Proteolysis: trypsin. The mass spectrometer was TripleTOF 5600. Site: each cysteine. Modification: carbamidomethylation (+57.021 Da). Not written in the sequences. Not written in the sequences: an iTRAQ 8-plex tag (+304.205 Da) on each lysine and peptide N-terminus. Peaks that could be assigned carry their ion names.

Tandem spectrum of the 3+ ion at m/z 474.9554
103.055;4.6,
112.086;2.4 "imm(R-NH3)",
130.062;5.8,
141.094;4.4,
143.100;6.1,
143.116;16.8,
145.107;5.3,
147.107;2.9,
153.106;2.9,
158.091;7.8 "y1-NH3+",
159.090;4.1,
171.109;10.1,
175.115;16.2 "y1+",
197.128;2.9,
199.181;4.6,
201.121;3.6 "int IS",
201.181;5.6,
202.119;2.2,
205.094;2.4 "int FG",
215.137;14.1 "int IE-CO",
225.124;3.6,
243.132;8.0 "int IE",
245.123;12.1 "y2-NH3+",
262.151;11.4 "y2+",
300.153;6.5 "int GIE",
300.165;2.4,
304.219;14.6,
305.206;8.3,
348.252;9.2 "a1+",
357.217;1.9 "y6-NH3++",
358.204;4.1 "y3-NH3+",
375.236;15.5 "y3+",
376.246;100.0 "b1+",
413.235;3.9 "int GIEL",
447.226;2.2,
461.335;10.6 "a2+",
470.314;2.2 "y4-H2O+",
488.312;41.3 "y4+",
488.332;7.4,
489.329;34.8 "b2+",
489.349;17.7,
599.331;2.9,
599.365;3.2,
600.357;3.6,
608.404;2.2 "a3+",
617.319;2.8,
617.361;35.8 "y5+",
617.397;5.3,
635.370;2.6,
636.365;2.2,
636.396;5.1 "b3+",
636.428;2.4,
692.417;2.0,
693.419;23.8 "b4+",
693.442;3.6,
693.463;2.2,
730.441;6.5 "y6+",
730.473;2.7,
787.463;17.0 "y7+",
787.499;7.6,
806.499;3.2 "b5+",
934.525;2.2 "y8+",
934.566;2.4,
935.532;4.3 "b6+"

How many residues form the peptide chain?
10 residues.

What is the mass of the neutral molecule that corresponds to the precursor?
Using (m/z − 1.00728) × 3, the mass is 1421.844 Da.

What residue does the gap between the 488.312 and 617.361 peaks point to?
The interval measures 129.049 and matches glutamate (E), residue mass 129.043.

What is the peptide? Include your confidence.
ALFGIELISR, probability 99%

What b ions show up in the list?
b1, b2, b3, b4, b5 and b6.

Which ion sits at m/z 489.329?
At m/z 489.329 the ion is b2+, which denotes the first 2 residues (AL), charge 1+.

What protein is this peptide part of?
USP domain-containing protein (Ahy_B09g095109, A0A444XD42), residues 1611 to 1620; it is shared, with other genes numbering 2.